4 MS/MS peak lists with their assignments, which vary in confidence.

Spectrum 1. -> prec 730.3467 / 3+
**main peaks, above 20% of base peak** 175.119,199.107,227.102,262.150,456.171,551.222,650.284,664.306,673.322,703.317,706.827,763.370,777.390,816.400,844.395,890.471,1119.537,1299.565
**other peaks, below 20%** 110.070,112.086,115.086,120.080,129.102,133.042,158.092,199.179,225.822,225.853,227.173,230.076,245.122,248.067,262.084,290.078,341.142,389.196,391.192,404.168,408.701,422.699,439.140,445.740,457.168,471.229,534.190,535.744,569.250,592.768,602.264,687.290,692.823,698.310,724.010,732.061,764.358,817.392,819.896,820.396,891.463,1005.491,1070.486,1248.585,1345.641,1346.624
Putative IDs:
  SC(+57.02)RPTEIPENDILLC(+57.02)ESR	99%
Calculated monoisotopic mass: 2188.0253 Da; Precursor error: -3.2 ppm; Protein: Protein polybromo-1 (PBRM1, Q86U86); Termini: one end was not made by the enzyme
Ions assigned:
- 112.086: immonium R-NH3
- 133.042: immonium C(cam)
- 158.092: y(1)-NH3
- 175.119: y(1)
- 199.107: int. PT
- 199.179: int. IL-CO
- 227.102: int. PE
- 227.173: int. IL
- 230.076: int. ND
- 245.122: y(2)-NH3
- 248.067: b(2)
- 262.084: int. C(+57.02)E-CO
- 262.150: y(2)
- 290.078: int. C(+57.02)E
- 341.142: int. PEN
- 389.196: y(6) 2+
- 391.192: y(3)
- 404.168: b(3)
- 422.699: b(7) 2+
- 445.740: y(7) 2+
- 456.171: int. PEND
- 471.229: b(8) 2+
- 534.190: y(4)-NH3
- 535.744: b(9) 2+
- 551.222: y(4)
- 569.250: int. PENDI
- 592.768: b(10) 2+
- 602.264: b(5)
- 650.284: b(11) 2+
- 664.306: y(5)
- 673.322: y(11) 2+
- 698.310: b(12)-NH3 2+
- 706.827: b(12) 2+
- 763.370: b(13) 2+
- 777.390: y(6)
- 816.400: a(7)
- 819.896: b(14) 2+
- 820.396: b(14) 2+ isotope
- 844.395: b(7)
- 890.471: y(7)
- 1005.491: y(8)
- 1070.486: b(9)
- 1119.537: y(9)
- 1248.585: y(10)
- 1299.565: b(11)
- 1345.641: y(11)

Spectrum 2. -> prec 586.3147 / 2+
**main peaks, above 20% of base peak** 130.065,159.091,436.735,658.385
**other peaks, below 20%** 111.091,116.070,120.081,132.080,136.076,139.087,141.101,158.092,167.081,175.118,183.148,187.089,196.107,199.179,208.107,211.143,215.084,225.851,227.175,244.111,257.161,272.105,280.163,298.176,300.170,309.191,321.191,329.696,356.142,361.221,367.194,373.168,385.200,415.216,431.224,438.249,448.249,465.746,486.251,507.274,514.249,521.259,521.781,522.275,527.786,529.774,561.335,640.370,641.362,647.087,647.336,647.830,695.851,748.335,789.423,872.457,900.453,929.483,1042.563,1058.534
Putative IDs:
  LWT(-18.01)MPISSVR	90%
Calculated monoisotopic mass: 1170.6219 Da; Precursor error: -6.1 ppm; Protein: Protein polybromo-1 (PBRM1, Q86U86)
Ions assigned:
- 158.092: y(1)-NH3
- 159.091: immonium W
- 175.118: y(1)
- 183.148: int. PI-CO
- 187.089: int. T(-18.01)M-CO
- 211.143: int. PI
- 215.084: int. T(-18.01)M
- 257.161: y(2)-NH3
- 280.163: int. PIS-H2O
- 298.176: int. PIS
- 300.170: b(2)
- 329.696: y(6) 2+
- 361.221: y(3)
- 431.224: y(4)-NH3
- 436.735: y(8) 2+
- 448.249: y(4)
- 486.251: a(4)
- 514.249: b(4)
- 521.259: y(9)-NH3 2+
- 529.774: y(9) 2+
- 561.335: y(5)
- 640.370: y(6)-H2O
- 641.362: y(6)-NH3
- 658.385: y(6)
- 789.423: y(7)
- 872.457: y(8)
- 1058.534: y(9)

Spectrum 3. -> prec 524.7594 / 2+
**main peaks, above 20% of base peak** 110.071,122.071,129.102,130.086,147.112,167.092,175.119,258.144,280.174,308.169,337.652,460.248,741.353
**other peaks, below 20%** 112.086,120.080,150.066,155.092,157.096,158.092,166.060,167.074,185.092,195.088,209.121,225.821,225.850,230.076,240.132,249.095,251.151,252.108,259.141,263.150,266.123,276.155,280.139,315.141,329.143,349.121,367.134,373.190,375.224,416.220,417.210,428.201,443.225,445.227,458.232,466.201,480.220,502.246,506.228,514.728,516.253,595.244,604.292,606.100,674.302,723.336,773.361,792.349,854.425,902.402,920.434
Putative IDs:
  H(+57.02)LHNDVEK	55%
  (+57.02)-HLHNDVEK	35%
The peaks do not settle the modification site.
Protein: Protein polybromo-1 (PBRM1, Q86U86)
Ions assigned (top candidate):
- 110.071: immonium H
- 129.102: y(1)-H2O
- 130.086: y(1)-NH3
- 147.112: y(1)
- 167.092: a(1)
- 230.076: int. ND
- 251.151: int. LH
- 252.108: int. HN
- 258.144: y(2)-H2O
- 276.155: y(2)
- 280.139: b(4) 2+
- 280.174: a(2)
- 308.169: b(2)
- 329.143: b(5)-NH3 2+
- 337.652: b(5) 2+
- 367.134: int. HND
- 375.224: y(3)
- 445.227: b(3)
- 466.201: int. HNDV
- 480.220: int. LHND
- 516.253: precursor-NH3 2+
- 604.292: y(5)
- 674.302: b(5)
- 723.336: y(6)-H2O
- 741.353: y(6)
- 773.361: b(6)
- 854.425: y(7)
- 902.402: b(7)

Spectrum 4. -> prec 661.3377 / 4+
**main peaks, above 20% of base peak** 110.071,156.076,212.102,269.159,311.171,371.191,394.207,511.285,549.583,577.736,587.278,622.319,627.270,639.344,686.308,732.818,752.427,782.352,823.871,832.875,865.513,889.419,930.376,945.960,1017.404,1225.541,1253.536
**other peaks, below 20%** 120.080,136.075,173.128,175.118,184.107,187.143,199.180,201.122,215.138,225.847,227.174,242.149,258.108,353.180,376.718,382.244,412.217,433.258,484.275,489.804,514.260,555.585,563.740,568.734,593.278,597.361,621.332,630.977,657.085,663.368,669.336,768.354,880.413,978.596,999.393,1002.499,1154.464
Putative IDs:
  RDLEGDEDSHVPNVTLLIQELIH	99%
Calculated monoisotopic mass: 2641.3348 Da; Precursor error: -4.9 ppm; Protein: Protein polybromo-1 (PBRM1, Q86U86); Termini: one end was not made by the enzyme
Ions assigned:
- 110.071: immonium H
- 156.076: y(1)
- 173.128: int. VT-CO
- 184.107: b(3)-H2O 2+
- 187.143: int. TL-CO
- 199.180: int. LL-CO
- 201.122: int. VT
- 212.102: int. PN
- 215.138: int. TL
- 227.174: int. LL
- 242.149: int. IQ
- 258.108: int. QE
- 269.159: y(2)
- 311.171: y(5)-H2O 2+
- 353.180: int. IQE-H2O
- 371.191: int. IQE
- 376.718: y(6) 2+
- 382.244: y(3)
- 412.217: int. PNVT
- 433.258: y(7) 2+
- 484.275: int. LIQE
- 489.804: y(8) 2+
- 511.285: y(4)
- 514.260: b(4)
- 555.585: b(15) 3+
- 568.734: b(10)-H2O 2+
- 577.736: b(10) 2+
- 593.278: b(16) 3+
- 621.332: y(5)-H2O
- 622.319: y(5)-NH3
- 627.270: b(11) 2+
- 630.977: b(17) 3+
- 639.344: y(5)
- 657.085: precursor-NH3 4+
- 686.308: b(6)
- 732.818: b(13) 2+
- 752.427: y(6)
- 782.352: b(14) 2+
- 823.871: b(15)-H2O 2+
- 832.875: b(15) 2+
- 865.513: y(7)
- 880.413: b(16)-H2O 2+
- 889.419: b(16) 2+
- 930.376: b(8)
- 945.960: b(17) 2+
- 978.596: y(8)
- 999.393: b(9)-H2O
- 1002.499: b(18) 2+
- 1017.404: b(9)
- 1154.464: b(10)
- 1225.541: a(11)
- 1253.536: b(11)

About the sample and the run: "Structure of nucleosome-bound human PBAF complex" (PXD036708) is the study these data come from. Sample from Homo sapiens. The sample: strain: Expi293F; material: purified recombinant PBAF complex bound to acetylated nucleosome; treatment: DSS cross-linking with ADP-BeF3. The proteins had been digested by trypsin. Fragmentation was carried out by HCD, with Q Exactive as the instrument.